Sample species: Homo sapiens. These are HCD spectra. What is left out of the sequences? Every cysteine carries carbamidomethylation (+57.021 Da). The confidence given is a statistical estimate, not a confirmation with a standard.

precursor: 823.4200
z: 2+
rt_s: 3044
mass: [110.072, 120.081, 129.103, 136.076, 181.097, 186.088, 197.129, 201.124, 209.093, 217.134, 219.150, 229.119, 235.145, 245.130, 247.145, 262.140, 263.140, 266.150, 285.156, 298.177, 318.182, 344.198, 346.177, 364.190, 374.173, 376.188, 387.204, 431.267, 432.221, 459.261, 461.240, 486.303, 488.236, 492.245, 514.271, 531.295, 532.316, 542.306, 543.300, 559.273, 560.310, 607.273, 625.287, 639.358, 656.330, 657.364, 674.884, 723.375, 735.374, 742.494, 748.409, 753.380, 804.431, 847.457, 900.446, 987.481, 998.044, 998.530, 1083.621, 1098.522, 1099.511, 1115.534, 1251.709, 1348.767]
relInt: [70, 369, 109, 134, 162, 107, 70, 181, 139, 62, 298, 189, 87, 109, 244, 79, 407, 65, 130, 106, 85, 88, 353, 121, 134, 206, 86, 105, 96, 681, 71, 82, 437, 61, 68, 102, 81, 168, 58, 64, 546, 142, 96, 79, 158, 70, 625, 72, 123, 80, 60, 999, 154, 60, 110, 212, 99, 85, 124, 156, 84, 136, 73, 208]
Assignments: 120.081 is F immonium, 129.103 is y1-18, 219.150 is a2, 247.145 is b2, 262.140 is y2, 266.150 is internal PPA, 285.156 is internal VAN, 318.182 is b3, 432.221 is b4, 488.236 is y4, 492.245 is internal PPAPE, 514.271 is b5-17, 531.295 is b5, 559.273 is y5, 607.273 is internal PPAPED, 656.330 is y6, 735.374 is y7-18, 753.380 is y7, 900.446 is y8, 987.481 is y9, 1098.522 is y10-17, 1115.534 is y10
First choice: FVANVQSFPPAPEDK
Match confidence: confident, 99%
Molecular formula: C76H112N18O23; Calculated mass: 1644.8148 Da; Precursor mass error: +6.5 ppm; Explained intensity: 39%; Protein: Beta-arrestin-1 (ARRB1, P49407); Protein positions: 80-94; Order taken from the database: F1-V2, P12-E13, D14-K15